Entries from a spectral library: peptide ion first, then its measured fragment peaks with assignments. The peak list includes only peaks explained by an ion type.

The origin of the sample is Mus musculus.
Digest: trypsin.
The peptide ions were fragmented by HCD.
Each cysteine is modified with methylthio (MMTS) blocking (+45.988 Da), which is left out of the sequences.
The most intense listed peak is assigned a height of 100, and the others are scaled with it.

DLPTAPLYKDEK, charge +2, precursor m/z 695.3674
147.1127 11 y1
171.1124 9 int(PT-CO)
181.0973 11 int(PT-H2O)
199.1076 12 int(PT)
201.1232 40 a2
229.1183 11 b2
252.1341 22 int(PTA-H2O)
258.1447 10 y2-H2O
270.1446 12 int(PTA)
276.1548 17 y2
409.2079 3 b4-H2O
446.7422 7 y7^2+
480.2455 6 b5-H2O
482.2603 8 y8^2+
572.3068 8 y10-H2O^2+
581.3108 100 y10^2+
617.3310 3 int(PLYKD)
682.3393 7 y5
746.3668 6 int(PLYKDE)
795.4235 3 y6
874.4716 3 y7-H2O
892.4767 69 y7
963.5164 27 y8
1064.5615 24 y9
1161.6149 33 y10
Chance of being right: 99%

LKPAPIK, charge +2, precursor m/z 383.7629
147.1128 35 y1
225.1600 6 b2-NH3
242.1858 12 b2
260.1967 14 y2
263.1732 8 y5^2+
266.1494 10 int(PAP)
327.2209 5 y6^2+
339.2387 7 b3
357.2493 89 y3
379.2334 13 int(PAPI)
428.2861 15 y4
525.3391 100 y5
Chance of being right: 99%